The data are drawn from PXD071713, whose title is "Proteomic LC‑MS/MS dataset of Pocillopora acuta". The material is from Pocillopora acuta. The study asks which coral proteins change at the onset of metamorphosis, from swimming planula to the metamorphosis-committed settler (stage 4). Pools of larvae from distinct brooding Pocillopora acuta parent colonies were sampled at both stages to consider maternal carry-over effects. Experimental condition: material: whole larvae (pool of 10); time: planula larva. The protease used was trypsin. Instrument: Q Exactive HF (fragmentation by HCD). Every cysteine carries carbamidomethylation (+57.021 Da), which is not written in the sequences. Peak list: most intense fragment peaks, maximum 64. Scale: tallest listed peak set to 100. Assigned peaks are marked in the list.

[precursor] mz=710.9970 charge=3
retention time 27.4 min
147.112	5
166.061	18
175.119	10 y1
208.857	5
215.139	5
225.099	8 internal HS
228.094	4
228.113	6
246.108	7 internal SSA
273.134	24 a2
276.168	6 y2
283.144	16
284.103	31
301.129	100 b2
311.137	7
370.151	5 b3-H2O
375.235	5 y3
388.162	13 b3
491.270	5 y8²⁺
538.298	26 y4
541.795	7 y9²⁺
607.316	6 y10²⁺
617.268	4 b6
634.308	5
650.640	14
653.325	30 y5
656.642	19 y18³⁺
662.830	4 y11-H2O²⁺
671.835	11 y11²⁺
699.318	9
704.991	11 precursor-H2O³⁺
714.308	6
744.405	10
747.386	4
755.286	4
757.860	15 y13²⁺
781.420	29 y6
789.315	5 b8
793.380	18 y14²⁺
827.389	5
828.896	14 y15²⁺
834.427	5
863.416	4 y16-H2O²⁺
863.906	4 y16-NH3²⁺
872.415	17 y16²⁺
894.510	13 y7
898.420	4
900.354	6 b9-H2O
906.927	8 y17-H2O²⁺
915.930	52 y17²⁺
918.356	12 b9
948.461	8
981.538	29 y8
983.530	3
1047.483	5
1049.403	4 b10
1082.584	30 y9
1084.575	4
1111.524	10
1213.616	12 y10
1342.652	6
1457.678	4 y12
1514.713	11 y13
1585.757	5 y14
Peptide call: YHSSAAGDEMTSLKDYVTR - 99%
PTMs: none
Explained intensity: 75%
Backbone bonds with an ion: 18 of 18